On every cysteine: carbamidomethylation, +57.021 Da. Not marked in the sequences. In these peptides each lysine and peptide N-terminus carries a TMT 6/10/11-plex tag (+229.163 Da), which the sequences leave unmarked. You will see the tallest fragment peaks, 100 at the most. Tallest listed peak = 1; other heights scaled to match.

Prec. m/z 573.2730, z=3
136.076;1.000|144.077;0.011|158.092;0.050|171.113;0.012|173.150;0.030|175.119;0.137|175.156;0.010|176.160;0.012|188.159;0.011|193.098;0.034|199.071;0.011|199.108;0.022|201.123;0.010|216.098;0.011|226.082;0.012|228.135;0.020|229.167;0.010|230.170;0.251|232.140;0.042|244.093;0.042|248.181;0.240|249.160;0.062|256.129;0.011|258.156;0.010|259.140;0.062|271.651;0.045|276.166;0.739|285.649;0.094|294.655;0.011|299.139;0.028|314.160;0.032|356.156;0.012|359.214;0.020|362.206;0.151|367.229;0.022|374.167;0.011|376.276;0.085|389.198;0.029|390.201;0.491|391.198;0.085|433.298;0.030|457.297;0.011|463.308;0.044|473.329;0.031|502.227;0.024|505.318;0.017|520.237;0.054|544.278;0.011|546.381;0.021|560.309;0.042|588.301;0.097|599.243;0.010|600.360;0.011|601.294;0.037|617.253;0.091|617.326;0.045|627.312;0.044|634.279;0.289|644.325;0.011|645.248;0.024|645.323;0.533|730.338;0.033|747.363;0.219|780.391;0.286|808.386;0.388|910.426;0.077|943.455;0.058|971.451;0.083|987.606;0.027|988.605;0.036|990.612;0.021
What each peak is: 175.12 y1 +R; 276.17 y2 +T; 391.20 y3 +D; 520.24 y4 +E; 634.28 y5 +N; 747.36 y6 +L; 910.43 y7 +Y; 390.20 b1 +C; 588.30 b3 +PT; 645.32 b4 +G; 808.39 b5 +Y; 971.45 b6 +Y; 158.09 y1-NH3; 258.16 y2-H2O; 259.14 y2-NH3; 374.17 y3-NH3; 502.23 y4-H2O; 617.25 y5-NH3; 730.34 y6-NH3; 627.31 b4-H2O; 362.21 a1; 560.31 a3; 617.33 a4; 780.39 a5; 943.46 a6; 171.11 int(PT-CO); 199.11 int(PT); 216.10 int(NE-CO); 226.08 int(NE-H2O); 228.14 int(LN); 244.09 int(NE); 256.13 int(PTG); 136.08 imm Y; 230.17 intact tag
Ranked matches: {"CPTGYYLNEDTR": "99%"}
Calculated monoisotopic mass: 1716.7980 Da; Intensity explained: 82%; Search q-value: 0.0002; Measured neutral mass: 1716.797 Da

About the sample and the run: Species of origin: Homo sapiens. The sample: material: lung tissue; clinical group: never-smoker lung adenocarcinoma without EGFR or ALK alteration; extract: tryptic peptides, high-pH reversed-phase fraction, global proteome; fraction: 3. The peptides result from digestion with trypsin. Which instrument and fragmentation? Q Exactive and HCD.